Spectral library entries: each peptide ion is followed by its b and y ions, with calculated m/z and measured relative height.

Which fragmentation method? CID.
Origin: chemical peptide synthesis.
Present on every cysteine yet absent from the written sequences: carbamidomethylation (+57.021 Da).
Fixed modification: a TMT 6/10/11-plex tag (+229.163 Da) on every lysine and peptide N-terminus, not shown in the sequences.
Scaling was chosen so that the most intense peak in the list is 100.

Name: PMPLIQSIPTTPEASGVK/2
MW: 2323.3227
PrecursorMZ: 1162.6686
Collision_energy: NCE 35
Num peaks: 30
376.276 6 y1
458.263 11 b2
475.344 2 y2
532.366 5 y3
555.316 1 b3
619.398 6 y4
668.400 12 b4
690.435 7 y5
781.484 14 b5
909.543 16 b6
916.530 29 y7
996.575 26 b7
999.561 1 y17^2
1017.578 7 y8
1109.659 51 b8
1118.625 7 y9
1206.712 1 b9
1215.678 100 y10
1307.760 3 b10
1328.762 8 y11
1408.807 7 b11
1415.794 11 y12
1543.853 8 y13
1634.902 3 b13
1656.937 4 y14
1705.940 1 b14
1792.972 1 b15
1849.993 1 b16
1867.074 10 y16
1949.062 3 b17

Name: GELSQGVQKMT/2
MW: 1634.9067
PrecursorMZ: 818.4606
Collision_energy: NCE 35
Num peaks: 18
287.192 3 b1
416.234 24 b2
529.318 15 b3
608.364 12 y3
616.350 12 b4
693.411 88 b9^2
736.422 28 y4
744.409 43 b5
758.932 100 b10^2
801.430 17 b6
835.491 4 y5
892.512 25 y6
900.499 19 b7
1020.571 7 y7
1028.557 16 b8
1107.603 20 y8
1220.687 15 y9
1349.730 2 y10

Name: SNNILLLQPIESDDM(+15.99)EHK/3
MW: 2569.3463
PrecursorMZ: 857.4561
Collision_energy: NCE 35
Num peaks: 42
257.171 2 y2^2
317.202 1 b1
321.692 2 y3^2
376.276 25 y1
395.210 6 y4^2
431.245 3 b2
452.723 13 y5^2
510.237 3 y6^2
513.335 21 y2
545.288 27 b3
553.753 15 y7^2
618.274 9 y8^2
642.377 11 y3
658.372 49 b4
674.816 2 y9^2
723.343 100 y10^2
771.456 90 b5
787.372 3 y11^2
789.413 7 y4
843.914 7 y12^2
884.540 87 b6
900.456 4 y13^2
904.440 9 y5
956.998 3 y14^2
997.624 61 b7
1013.540 2 y15^2
1019.467 8 y6
1070.562 4 y16^2
1098.046 12 b17^2
1106.499 26 y7
1125.683 99 b8
1127.583 12 y17^2
1235.541 17 y8
1335.820 6 b10
1348.625 5 y9
1445.678 50 y10
1464.862 6 b11
1551.894 1 b12
1573.737 1 y11
1666.921 4 b13
1686.821 1 y12
1781.948 3 b14

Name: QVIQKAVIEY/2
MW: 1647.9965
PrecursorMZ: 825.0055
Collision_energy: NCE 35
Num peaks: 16
358.229 9 b1
457.297 8 b2
528.352 16 b5^2
563.871 34 b6^2
570.381 7 b3
613.405 72 b7^2
669.947 81 b8^2
698.440 5 b4
734.469 100 b9^2
951.571 5 y6
1055.698 2 b5
1079.630 7 y7
1126.735 2 b6
1192.714 7 y8
1225.803 3 b7
1291.782 6 y9

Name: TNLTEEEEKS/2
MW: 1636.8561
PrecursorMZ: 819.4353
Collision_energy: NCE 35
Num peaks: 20
331.218 7 b1
445.261 16 b2
463.308 21 y2
540.767 1 y7^2
558.345 18 b3
592.350 19 y3
597.309 2 y8^2
654.330 2 y9^2
659.393 14 b4
721.393 21 y4
766.914 100 b9^2
788.435 49 b5
850.436 22 y5
917.478 21 b6
979.478 17 y6
1046.520 21 b7
1080.526 33 y7
1175.563 28 b8
1193.610 13 y8
1307.653 15 y9

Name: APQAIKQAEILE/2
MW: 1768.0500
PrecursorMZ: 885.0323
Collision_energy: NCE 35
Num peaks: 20
301.207 11 b1
526.319 4 b3
534.352 6 b6^2
597.356 6 b4
598.382 13 b7^2
633.900 14 b8^2
686.406 1 y10^2
698.422 70 b9^2
702.367 1 y6
710.440 7 b5
734.932 8 y11^2
754.964 100 b10^2
811.506 97 b11^2
1059.625 10 y7
1067.698 4 b6
1172.709 3 y8
1195.756 1 b7
1243.746 3 y9
1395.836 1 b9
1468.857 24 y11

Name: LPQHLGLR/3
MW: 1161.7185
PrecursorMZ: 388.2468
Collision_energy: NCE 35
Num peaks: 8
353.216 3 b4^2
410.743 46 y7^2
440.307 4 b2
458.309 100 y4
494.811 1 b7^2
568.366 91 b3
595.367 34 y5
705.424 9 b4

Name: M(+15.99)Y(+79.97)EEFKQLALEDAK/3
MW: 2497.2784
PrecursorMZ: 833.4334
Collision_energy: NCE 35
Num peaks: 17
376.276 2 y1
447.313 7 y2
562.340 3 y3
691.382 4 y4
737.456 1 y9^2
755.856 3 b7^2
804.466 4 y5
810.990 2 y10^2
812.398 100 b8^2
847.917 4 b9^2
875.504 5 y6
878.320 1 b4
904.459 3 b10^2
968.980 3 b11^2
988.588 1 y7
1026.494 8 b12^2
1061.547 1 y13^2

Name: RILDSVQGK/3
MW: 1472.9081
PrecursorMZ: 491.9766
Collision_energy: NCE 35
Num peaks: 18
250.181 1 b2^2
281.182 1 y3^2
306.723 3 b3^2
364.237 100 b4^2
376.276 6 y1
407.753 15 b5^2
431.745 1 y6^2
433.297 25 y2
457.287 17 b6^2
521.316 21 b7^2
549.827 2 b8^2
561.356 17 y3
612.439 1 b3
660.424 15 y4
727.466 2 b4
747.456 30 y5
814.498 2 b5
913.567 3 b6

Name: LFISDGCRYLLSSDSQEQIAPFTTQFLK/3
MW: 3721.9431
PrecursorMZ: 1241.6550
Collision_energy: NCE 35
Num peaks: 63
376.276 3 y1
489.360 4 y2
490.323 3 b2
557.329 1 y7^2
589.813 1 b8^2
603.407 2 b3
605.855 2 y8^2
636.428 2 y3
641.374 2 y9^2
671.345 1 b9^2
690.439 2 b4
727.887 1 b10^2
761.945 1 y11^2
764.487 3 y4
784.429 3 b11^2
805.466 13 b5
826.466 3 y12^2
827.945 1 b12^2
862.487 2 b6
865.534 5 y5
871.461 3 b13^2
928.974 22 b14^2
934.012 3 y14^2
966.582 5 y6
972.490 3 b15^2
991.525 5 y15^2
1022.518 5 b7
1035.041 1 y16^2
1036.520 8 b16^2
1078.557 2 y17^2
1101.041 6 b17^2
1113.651 4 y7
1135.099 12 y18^2
1165.070 28 b18^2
1178.619 8 b8
1191.641 20 y19^2
1210.703 100 y8
1221.612 17 b19^2
1257.131 8 b20^2
1273.173 3 y20^2
1281.740 17 y9
1305.657 2 b21^2
1341.682 3 b9
1379.191 3 b22^2
1394.824 5 y10
1429.715 2 b23^2
1454.766 5 b10
1459.750 23 y23^2
1517.263 3 y24^2
1522.883 4 y11
1544.268 3 b25^2
1560.779 4 y25^2
1567.850 4 b11
1617.321 6 y26^2
1651.926 3 y12
1654.882 2 b12
1674.345 5 b27^2
1690.855 3 y27^2
1741.914 1 b13
1779.984 1 y13
1856.941 3 b14
1867.016 6 y14
1943.973 1 b15

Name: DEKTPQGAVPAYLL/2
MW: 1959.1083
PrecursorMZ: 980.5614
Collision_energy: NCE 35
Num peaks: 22
345.197 5 b1
474.240 1 b2
576.339 19 y5
607.843 8 b7^2
643.361 41 b8^2
675.408 3 y6
692.895 100 b9^2
741.422 5 b10^2
776.940 32 b11^2
808.466 11 y13^2
831.498 3 b3
858.472 55 b12^2
915.014 46 b13^2
931.525 1 y9
932.545 10 b4
1028.578 4 y10
1029.598 2 b5
1157.657 4 b6
1214.678 2 b7
1285.715 11 b8
1384.784 61 b9
1615.926 3 y13